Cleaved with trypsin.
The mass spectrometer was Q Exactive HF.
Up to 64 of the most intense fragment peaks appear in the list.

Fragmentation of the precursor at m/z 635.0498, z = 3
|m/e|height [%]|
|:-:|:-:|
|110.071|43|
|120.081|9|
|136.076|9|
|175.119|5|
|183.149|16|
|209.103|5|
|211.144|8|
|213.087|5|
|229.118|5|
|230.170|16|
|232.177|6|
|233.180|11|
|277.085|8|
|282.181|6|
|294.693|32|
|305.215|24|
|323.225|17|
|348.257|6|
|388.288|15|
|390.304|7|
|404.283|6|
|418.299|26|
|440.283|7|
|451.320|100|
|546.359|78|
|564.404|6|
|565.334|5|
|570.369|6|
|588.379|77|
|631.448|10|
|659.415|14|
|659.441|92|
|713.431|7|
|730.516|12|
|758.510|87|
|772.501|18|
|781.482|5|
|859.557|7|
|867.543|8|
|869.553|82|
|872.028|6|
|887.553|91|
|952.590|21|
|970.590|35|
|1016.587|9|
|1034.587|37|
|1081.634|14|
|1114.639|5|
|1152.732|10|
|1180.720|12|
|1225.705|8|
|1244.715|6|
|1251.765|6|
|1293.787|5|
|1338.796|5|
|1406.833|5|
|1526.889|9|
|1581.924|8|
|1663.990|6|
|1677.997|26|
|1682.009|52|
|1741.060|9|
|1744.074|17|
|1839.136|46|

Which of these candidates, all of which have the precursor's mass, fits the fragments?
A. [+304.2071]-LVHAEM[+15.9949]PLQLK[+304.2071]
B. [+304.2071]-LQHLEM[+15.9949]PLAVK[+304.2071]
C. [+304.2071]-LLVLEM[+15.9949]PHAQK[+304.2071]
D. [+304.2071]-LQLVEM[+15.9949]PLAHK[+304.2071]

[+304.2071]-LQLVEM[+15.9949]PLAHK[+304.2071], listed as D.

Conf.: 0.99
Peaks accounted for:
110.071	H immonium
183.149	int PL-28
209.103	int AH
211.144	int PL
229.118	int VE
277.085	int EM[+15.9949]
282.181	int PLA
294.693	y2(2+)
305.215	tag ion
390.304	a1
418.299	b1
451.320	y1
546.359	b2
570.369	y2-18
588.379	y2
631.448	a3
659.415	y3
659.441	b3
730.516	a4
758.510	b4
772.501	y4
859.557	a5
869.553	y5
887.553	b5
952.590	y6-64
970.590	b6-64
1016.587	y6
1034.587	b6
1081.634	y7-64
1180.720	b8-64
1244.715	b8
1251.765	b9-64
1293.787	y9-64